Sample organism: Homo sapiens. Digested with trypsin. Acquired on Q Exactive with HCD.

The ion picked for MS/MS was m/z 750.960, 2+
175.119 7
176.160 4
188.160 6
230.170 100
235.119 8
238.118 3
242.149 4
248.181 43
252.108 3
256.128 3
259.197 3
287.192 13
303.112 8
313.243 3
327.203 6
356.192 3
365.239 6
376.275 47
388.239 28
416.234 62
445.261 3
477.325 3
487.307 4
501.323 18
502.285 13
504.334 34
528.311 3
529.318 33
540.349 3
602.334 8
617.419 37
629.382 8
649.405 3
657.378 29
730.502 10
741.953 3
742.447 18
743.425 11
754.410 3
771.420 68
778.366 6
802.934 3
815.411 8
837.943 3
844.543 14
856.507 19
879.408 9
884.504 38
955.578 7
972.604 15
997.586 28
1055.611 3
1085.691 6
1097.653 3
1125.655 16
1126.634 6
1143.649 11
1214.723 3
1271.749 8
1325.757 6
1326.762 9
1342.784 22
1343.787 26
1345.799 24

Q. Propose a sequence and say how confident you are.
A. [TMT6plex]-GEIQNILQK[TMT6plex] (99%)

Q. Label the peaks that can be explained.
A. y1 376.275 | y2 504.334 | y3 617.419 | y4 730.502 | y5 844.543 | y6 972.604 | y7 1085.691 | y8 1214.723 | b1 287.192 | b2 416.234 | b3 529.318 | b4 657.378 | b5 771.420 | b6 884.504 | b7 997.586 | b8 1125.655 | y2-NH3 487.307 | y6-NH3 955.578 | a1 259.197 | a2 388.239 | a3 501.323 | a4 629.382 | a5 743.425 | a6 856.507 | a8 1097.653 | parent-H2O²⁺ 741.953 | parent-NH3²⁺ 742.447 | int. IQ 242.149 | int. IQN 356.192 | whole tag 230.170

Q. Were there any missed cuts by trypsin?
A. No, none.